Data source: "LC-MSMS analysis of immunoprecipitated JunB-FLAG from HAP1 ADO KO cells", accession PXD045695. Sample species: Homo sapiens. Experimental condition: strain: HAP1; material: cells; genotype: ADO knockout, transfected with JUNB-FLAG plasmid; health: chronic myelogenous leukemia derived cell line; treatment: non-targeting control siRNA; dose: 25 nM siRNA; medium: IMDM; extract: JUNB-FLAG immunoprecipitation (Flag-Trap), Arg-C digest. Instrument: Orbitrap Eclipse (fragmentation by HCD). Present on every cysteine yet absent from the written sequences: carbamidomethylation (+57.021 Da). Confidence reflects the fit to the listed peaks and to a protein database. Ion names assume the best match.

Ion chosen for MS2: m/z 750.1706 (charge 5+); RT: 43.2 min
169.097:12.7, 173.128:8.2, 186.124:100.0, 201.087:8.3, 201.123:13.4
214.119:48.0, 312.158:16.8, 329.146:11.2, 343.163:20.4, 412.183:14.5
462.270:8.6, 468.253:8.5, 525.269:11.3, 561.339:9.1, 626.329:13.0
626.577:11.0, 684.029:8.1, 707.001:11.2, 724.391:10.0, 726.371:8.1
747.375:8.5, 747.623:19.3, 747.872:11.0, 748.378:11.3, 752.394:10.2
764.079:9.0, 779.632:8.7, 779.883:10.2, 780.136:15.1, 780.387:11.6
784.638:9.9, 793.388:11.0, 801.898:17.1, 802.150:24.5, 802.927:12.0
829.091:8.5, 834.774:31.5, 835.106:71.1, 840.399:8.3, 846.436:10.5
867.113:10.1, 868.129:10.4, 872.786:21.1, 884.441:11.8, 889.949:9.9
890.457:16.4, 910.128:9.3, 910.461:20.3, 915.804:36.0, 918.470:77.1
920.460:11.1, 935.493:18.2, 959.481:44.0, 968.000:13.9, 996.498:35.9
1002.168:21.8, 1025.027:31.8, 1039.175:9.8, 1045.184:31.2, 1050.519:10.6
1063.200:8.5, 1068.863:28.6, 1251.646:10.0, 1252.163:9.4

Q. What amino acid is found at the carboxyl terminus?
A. Residue: arginine (R).

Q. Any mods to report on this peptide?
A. No, nothing to report.

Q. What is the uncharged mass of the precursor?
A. First m/z − 1.00728, then × 5: 3745.817 Da.

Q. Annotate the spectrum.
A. 752.394 [y14^2] | 802.927 [y15^2 +T] | 846.436 [y16^2 +S] | 889.949 [y17^2 +S] | 918.470 [y18^2 +G] | 968.000 [y19^2 +V] | 1025.027 [y20^2 +N] | 764.079 [y22^3 +LK] | 1251.646 [y24^2 +PD] | 834.774 [y24^3] | 872.786 [y25^3 +N] | 915.804 [y26^3 +E] | 959.481 [y27^3 +M] | 1002.168 [y28^3 +Q] | 1045.184 [y29^3 +E] | 1068.863 [y30^3 +A] | 214.119 [b2 +NV] | 343.163 [b3 +E] | 412.183 [b4-H2O] | 525.269 [b5-H2O] | 186.124 [a2] | 173.128 [int(SI-CO)] | 201.087 [int(AE)] | 201.123 [int(SI)] | 329.146 [int(AEQ)] | 835.106 [y24^3+i] | 890.457 [y17^2+i]

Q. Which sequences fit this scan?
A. NVESIAEQMENPDLKNVGSSTGEKNERTSVAGTVR
Reliability: very strong